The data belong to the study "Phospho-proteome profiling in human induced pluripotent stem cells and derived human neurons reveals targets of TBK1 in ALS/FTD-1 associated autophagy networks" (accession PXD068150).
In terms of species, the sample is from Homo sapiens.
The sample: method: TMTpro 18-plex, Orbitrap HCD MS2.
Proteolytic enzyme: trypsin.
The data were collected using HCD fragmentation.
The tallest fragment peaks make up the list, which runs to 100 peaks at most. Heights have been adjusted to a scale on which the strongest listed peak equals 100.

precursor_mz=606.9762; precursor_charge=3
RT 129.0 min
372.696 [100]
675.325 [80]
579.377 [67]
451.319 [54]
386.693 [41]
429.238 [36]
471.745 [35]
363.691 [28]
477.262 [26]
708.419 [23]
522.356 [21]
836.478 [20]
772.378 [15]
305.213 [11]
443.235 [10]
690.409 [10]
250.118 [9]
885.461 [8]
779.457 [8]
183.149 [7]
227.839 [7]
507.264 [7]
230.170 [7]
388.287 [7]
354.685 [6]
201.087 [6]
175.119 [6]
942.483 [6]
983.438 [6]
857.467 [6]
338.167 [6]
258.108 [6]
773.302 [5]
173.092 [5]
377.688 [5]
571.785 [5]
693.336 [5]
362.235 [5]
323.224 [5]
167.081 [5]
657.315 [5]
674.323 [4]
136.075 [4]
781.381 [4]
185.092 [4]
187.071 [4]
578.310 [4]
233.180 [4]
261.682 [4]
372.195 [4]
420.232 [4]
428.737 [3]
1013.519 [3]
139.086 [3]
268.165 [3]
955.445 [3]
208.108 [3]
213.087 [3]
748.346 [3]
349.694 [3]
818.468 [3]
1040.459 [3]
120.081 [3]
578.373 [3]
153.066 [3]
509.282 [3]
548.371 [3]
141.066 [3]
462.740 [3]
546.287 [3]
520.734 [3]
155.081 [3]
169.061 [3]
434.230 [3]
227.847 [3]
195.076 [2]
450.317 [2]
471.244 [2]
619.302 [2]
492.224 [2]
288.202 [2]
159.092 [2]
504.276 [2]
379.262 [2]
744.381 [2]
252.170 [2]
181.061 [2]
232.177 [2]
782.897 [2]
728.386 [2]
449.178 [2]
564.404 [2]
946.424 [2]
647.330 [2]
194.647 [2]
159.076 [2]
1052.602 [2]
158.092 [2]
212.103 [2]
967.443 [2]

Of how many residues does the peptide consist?
Peptide length = 12 residues.

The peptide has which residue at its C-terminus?
Lysine (K).

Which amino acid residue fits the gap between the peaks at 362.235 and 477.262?
A gap of 115.027 fits aspartate (D), residue mass 115.027.

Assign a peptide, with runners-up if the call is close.
(tmtpro)-GDES(ph)PLGAEGAK(tmtpro), confident

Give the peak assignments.
mz,ion
159.076,internal EG-CO
169.061,internal EG-H2O
173.092,internal AE-CO
187.071,internal EG
201.087,internal AE
258.108,internal GAE
261.682,y2^2
268.165,internal PLG
305.213,cleaved tag
362.235,b1
451.319,y1
477.262,b2
522.356,y2
578.310,a3
579.377,y3
675.325,b4-H3PO4
690.409,y4-H2O
708.419,y4
772.378,b5-H3PO4
773.302,b4
779.457,y5
818.468,y6-H2O
836.478,y6
885.461,b6-H3PO4
942.483,b7-H3PO4
955.445,a6
983.438,b6
1013.519,b8-H3PO4
1040.459,b7

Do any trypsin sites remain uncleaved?
Zero.

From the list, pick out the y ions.
y1, y2, y3, y4, y5 and y6.